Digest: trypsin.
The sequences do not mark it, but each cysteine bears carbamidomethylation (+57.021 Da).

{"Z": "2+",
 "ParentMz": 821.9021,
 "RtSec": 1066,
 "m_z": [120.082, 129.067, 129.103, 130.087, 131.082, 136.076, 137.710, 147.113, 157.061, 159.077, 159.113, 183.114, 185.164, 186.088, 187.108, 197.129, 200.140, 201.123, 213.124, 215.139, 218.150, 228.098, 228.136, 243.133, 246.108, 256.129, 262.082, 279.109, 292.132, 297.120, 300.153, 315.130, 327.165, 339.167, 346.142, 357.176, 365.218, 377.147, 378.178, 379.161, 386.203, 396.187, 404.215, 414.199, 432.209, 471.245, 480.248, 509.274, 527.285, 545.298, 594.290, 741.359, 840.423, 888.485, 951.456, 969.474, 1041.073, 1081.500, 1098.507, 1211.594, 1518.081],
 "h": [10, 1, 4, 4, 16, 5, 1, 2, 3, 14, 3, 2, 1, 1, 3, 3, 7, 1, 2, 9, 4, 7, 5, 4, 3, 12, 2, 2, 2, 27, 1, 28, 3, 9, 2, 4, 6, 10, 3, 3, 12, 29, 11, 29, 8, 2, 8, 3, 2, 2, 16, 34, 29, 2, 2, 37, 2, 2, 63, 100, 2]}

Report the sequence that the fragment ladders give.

Neutral mass 1641.790 Da (precursor m/z 821.9021, 2+).

The y series is read from the C-terminus and starts from water plus a proton (19.018):
y1 147.113: +128.095 = K
y2 218.150: +71.037 = A
y3 365.218: +147.068 = F
y4 480.248: +115.030 = D
y5 594.290: +114.042 = N
y6 741.359: +147.069 = F
y7 840.423: +99.064 = V
y8 969.474: +129.051 = E
y9 1098.507: +129.033 = E
y10 1211.594: +113.087 = L/I
Final y -> MH+: 431.20 = residues left unassigned

The b series is read from the N-terminus and starts from a proton (1.007):
b2 159.077: +158.070 = a mass that would fit A + S, or G + T
b3 246.108: +87.031 = S
b5 432.209: +186.101 = a mass that would fit S + V
b6 545.298: +113.089 = L/I

Sequence with mass gaps: <158.070>S<186.101>LEEVFNDFAK. L stands for leucine or isoleucine, which have the same mass.

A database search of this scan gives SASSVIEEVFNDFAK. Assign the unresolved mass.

158.070: SA, 158.069 by calculation
186.101: SV, 186.100 by calculation
Peptide mass: 1641.789 Da (calculated).

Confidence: 0.99
Annotated peaks: immonium F (120.082), y1-18 (129.103), y1-17 (130.087), a2 (131.082), y1 (147.113), b2 (159.077), internal SV-28 (159.113), internal SV (187.108), y2-18 (200.140), y2-17 (201.123), internal IE-28 (215.139), y2 (218.150), b3-18 (228.098), internal IE (243.133), b3 (246.108), b4-18 (315.130), y3 (365.218), internal FND (377.147), a5 (404.215), b5-18 (414.199), b5 (432.209), internal VIEE (471.245), y4 (480.248), b6-18 (527.285), b6 (545.298), y5 (594.290), y6 (741.359), y7 (840.423), y8-18 (951.456), y8 (969.474), y9 (1098.507), y10 (1211.594)